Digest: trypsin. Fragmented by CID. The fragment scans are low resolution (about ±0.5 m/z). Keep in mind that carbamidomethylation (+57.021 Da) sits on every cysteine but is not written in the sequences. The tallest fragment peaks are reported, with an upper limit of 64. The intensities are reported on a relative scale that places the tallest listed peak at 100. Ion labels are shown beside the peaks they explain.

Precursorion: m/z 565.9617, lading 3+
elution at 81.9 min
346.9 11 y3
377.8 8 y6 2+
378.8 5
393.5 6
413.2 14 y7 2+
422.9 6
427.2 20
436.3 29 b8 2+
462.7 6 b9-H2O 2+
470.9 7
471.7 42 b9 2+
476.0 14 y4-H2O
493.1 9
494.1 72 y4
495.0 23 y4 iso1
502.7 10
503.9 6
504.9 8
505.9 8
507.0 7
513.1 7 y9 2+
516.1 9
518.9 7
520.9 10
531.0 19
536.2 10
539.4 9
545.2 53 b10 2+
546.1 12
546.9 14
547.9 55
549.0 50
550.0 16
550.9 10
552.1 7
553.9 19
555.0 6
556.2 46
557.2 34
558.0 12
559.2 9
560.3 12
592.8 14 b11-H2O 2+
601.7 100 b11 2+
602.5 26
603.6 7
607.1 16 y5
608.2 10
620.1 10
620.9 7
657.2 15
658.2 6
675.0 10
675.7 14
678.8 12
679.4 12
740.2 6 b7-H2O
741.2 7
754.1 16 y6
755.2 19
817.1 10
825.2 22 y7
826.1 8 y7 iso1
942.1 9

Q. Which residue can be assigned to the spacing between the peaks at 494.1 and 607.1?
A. The gap equals 113.0 and corresponds to leucine or isoleucine (L/I), which has a residue mass of 113.1.

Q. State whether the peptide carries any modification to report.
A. None.

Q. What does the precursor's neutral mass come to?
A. Computed: 1694.863 Da. Method: (m/z − 1.00728) × 3.

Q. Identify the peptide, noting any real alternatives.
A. QSVELNSIAFLFDGR
Match confidence: 0.99

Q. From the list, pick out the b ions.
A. b8, b9, b10 and b11.